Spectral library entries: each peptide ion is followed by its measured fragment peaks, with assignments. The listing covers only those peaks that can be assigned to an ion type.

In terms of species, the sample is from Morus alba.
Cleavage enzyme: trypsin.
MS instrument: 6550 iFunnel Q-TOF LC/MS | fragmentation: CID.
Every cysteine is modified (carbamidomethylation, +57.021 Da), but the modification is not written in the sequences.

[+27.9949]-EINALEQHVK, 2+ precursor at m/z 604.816
<pre>
[84.044, 123] "imm E-H2O"
[84.080, 295] "imm K-NH3"
[86.095, 999] "imm L/I"
[110.070, 389] "imm H"
[147.114, 618] "y1"
[186.086, 252] "internal NA"
[271.127, 153] "b2"
[383.238, 264] "y3"
[385.172, 500] "b3"
[456.211, 256] "b4"
[469.754, 529] "y8++"
[511.305, 289] "y4"
[526.297, 523] "y9++"
[569.285, 264] "b5"
[595.810, 221] "p-H2O++"
[640.336, 316] "y5"
[753.417, 394] "y6"
[824.464, 148] "y7"
[938.496, 145] "y8"
[963.452, 281] "b8"
[1062.525, 125] "b9"
</pre>
Match probability: 90%